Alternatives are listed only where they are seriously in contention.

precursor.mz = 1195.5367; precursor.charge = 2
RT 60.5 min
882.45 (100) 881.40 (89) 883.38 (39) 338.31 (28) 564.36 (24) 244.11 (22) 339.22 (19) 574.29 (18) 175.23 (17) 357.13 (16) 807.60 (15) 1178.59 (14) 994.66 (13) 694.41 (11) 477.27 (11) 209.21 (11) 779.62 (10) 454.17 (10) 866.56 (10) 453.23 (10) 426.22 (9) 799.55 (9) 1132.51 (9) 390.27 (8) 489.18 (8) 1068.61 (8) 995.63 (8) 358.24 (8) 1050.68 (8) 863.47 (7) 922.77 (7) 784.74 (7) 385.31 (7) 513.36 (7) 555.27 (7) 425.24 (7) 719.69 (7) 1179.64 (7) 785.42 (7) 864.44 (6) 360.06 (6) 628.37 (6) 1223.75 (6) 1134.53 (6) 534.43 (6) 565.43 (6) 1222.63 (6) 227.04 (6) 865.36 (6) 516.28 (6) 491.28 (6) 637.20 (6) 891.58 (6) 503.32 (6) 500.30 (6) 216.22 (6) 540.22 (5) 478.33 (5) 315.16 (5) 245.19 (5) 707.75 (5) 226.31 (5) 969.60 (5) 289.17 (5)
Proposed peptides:
  DQLSNSQTFM[Oxidation]GGNIPGYSSTNR (prob. 0.99)
Modifications: oxidation on M10; Molecular formula: C98H152N30O38S; Explained intensity: 37%; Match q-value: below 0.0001; Measured neutral mass: 2389.059 Da
Explained peaks:
882.45 (100)(n/a) 881.40 (89)(y8) 883.38 (39)(n/a) 338.31 (28)(n/a) 564.36 (24)(y5) 244.11 (22)(b2) 339.22 (19)(n/a) 574.29 (18)(y11-18^2) 175.23 (17)(y1) 357.13 (16)(b3) 807.60 (15)(n/a) 1178.59 (14)(n/a) 994.66 (13)(y9) 694.41 (11)(n/a) 477.27 (11)(y4) 209.21 (11)(n/a) 779.62 (10)(n/a) 454.17 (10)(n/a) 866.56 (10)(n/a) 453.23 (10)(n/a) 426.22 (9)(b4-18) 799.55 (9)(n/a) 1132.51 (9)(n/a) 390.27 (8)(y3) 489.18 (8)(n/a) 1068.61 (8)(n/a) 995.63 (8)(y9 isotope) 358.24 (8)(n/a) 1050.68 (8)(n/a) 863.47 (7)(y8-18) 922.77 (7)(n/a) 784.74 (7)(n/a) 385.31 (7)(n/a) 513.36 (7)(n/a) 555.27 (7)(n/a) 425.24 (7)(n/a) 719.69 (7)(n/a) 1179.64 (7)(n/a) 785.42 (7)(n/a) 864.44 (6)(n/a) 360.06 (6)(n/a) 628.37 (6)(b6-17) 1223.75 (6)(n/a) 1134.53 (6)(n/a) 534.43 (6)(n/a) 565.43 (6)(y5 isotope) 1222.63 (6)(y12) 227.04 (6)(b2-17) 865.36 (6)(n/a) 516.28 (6)(n/a) 491.28 (6)(n/a) 637.20 (6)(n/a) 891.58 (6)(n/a) 503.32 (6)(n/a) 500.30 (6)(n/a) 216.22 (6)(a2) 540.22 (5)(b5-18) 478.33 (5)(n/a) 315.16 (5)(n/a) 245.19 (5)(n/a) 707.75 (5)(n/a) 226.31 (5)(b2-18) 969.60 (5)(n/a) 289.17 (5)(y2)

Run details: Sampled organism(s): Salmonella phage SPN3US. Sample details: material: cells; medium: M9CA medium with glucose. The proteins underwent trypsin digestion. What were the spectra measured on? Orbitrap Fusion Lumos. Expect fragment mass errors of up to 0.5 m/z.